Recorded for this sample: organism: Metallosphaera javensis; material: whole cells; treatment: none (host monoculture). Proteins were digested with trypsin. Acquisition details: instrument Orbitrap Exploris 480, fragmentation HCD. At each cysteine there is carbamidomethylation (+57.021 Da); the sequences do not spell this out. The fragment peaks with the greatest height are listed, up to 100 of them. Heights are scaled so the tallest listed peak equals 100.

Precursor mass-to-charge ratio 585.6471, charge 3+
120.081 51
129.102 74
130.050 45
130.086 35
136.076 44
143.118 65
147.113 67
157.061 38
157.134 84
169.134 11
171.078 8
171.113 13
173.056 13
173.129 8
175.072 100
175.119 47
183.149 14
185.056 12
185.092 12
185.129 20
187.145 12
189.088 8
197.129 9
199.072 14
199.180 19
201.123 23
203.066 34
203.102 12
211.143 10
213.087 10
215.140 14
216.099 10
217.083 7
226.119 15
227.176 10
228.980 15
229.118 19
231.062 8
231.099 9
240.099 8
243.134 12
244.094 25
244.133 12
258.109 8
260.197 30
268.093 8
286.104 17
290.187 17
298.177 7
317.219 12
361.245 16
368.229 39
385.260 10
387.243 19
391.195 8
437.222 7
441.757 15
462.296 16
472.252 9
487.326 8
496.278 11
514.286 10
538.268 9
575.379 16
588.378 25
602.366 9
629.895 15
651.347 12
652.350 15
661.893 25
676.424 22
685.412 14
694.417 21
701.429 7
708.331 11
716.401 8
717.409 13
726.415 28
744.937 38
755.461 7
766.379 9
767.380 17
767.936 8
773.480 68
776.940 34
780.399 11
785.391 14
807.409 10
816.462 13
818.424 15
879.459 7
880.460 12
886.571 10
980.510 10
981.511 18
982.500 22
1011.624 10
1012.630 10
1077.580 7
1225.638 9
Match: ESTEM(ox)FKLPTLTTLK (0.99)
Mods: oxidation on M5; Chemical formula: C78H131N17O26S; Monoisotopic mass: 1753.9172 Da; Precursor mass error: +1.3 ppm; Matched intensity: 24%; Bonds covered: 9 of 14; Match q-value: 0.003; Neutral mass: 1753.919 Da
Annotated peaks:
120.081  F immonium
129.102  y1-H2O
130.086  y1-NH3
147.113  y1
189.088  a2
199.072  b2-H2O
217.083  b2
260.197  y2
361.245  y3
387.243  y7++
462.296  y4
575.379  y5
676.424  y6
755.461  y7-H2O
773.480  y7
886.571  y8